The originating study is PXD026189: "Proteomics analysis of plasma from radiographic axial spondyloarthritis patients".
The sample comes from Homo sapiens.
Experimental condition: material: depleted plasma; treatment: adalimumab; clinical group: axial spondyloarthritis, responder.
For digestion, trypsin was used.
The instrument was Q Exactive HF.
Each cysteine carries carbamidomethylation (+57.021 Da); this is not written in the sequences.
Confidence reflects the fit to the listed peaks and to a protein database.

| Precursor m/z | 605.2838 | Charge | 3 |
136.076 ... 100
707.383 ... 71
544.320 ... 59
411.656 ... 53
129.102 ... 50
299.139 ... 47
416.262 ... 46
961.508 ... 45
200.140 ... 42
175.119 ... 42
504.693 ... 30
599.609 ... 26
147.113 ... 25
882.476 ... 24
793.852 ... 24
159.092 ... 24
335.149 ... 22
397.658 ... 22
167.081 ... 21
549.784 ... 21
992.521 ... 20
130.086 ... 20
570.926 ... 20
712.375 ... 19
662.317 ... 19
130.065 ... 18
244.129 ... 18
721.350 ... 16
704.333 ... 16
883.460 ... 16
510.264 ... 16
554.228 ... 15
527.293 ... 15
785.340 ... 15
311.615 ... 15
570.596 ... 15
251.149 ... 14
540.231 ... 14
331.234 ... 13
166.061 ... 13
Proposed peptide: NLQNNAEWVYQGAIR, carrying a potassium ion in place of a proton (+37.956 Da) at an undetermined site
Estimated probability: 40%
Close rivals: none close
Labelled peaks:
mz,ion
136.076,Imm-Y
707.383,y6
544.320,y5
416.262,y4
200.140,a2
175.119,y1
599.609,precursor-NH3+++
793.852,y13++
159.092,Imm-W
527.293,y5-NH3
785.340,y13-NH3++